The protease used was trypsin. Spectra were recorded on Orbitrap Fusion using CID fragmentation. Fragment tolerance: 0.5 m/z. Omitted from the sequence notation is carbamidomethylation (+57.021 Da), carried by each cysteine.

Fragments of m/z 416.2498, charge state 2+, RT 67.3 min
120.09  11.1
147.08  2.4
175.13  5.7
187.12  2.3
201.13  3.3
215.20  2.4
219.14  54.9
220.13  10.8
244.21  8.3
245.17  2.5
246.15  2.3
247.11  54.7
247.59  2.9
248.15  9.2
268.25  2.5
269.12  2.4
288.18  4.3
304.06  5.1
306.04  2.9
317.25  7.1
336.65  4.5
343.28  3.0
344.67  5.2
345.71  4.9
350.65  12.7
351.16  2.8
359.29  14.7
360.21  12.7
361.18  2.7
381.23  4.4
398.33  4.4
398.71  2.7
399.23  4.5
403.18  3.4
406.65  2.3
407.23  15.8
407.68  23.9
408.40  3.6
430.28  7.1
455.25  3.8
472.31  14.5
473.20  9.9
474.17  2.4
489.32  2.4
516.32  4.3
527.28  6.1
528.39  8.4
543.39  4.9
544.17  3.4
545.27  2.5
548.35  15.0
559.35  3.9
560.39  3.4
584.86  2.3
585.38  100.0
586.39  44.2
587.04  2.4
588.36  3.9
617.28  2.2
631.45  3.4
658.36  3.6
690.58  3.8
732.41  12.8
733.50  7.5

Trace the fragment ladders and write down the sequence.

For precursor m/z 416.2498 and charge 2+: neutral mass 830.485 Da.

Start at 19.018 (water plus a proton) and follow the y series from the C-terminus:
y1 147.08: +128.06 = K/Q
y2 244.21: +97.13 = P
y3 343.28: +99.07 = V
y4 472.31: +129.03 = E
y5 585.38: +113.07 = L/I
y6 732.41: +147.03 = F
Beyond the last y ion, up to the whole peptide (MH+): 99.08 = V

Reading the b ions from the N-terminus, with a proton (1.007) as the start:
b2 247.11: +246.10 = a gap that could be D + M, or F + V, or M(+15.99) + V
b3 360.21: +113.10 = L/I
b4 489.32: +129.11 = E
b5 588.36: +99.04 = V
Gap from the last b ion to MH+ - H2O: 225.12 = a gap that could be K/Q + P

The assignment is VFLEVPK, and calculation gives its mass as 830.490 Da. Telling L from I or K from Q takes more than these masses.

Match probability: 99%
Fragment ions: 120.09 -> imm. F, 147.08 -> y1, 219.14 -> a2, 244.21 -> y2, 247.11 -> b2, 343.28 -> y3, 360.21 -> b3, 361.18 -> b3 isotope, 407.23 -> prec-H2O^2, 455.25 -> y4-NH3, 472.31 -> y4, 489.32 -> b4, 585.38 -> y5, 586.39 -> y5 isotope, 588.36 -> b5, 732.41 -> y6, 733.50 -> y6 isotope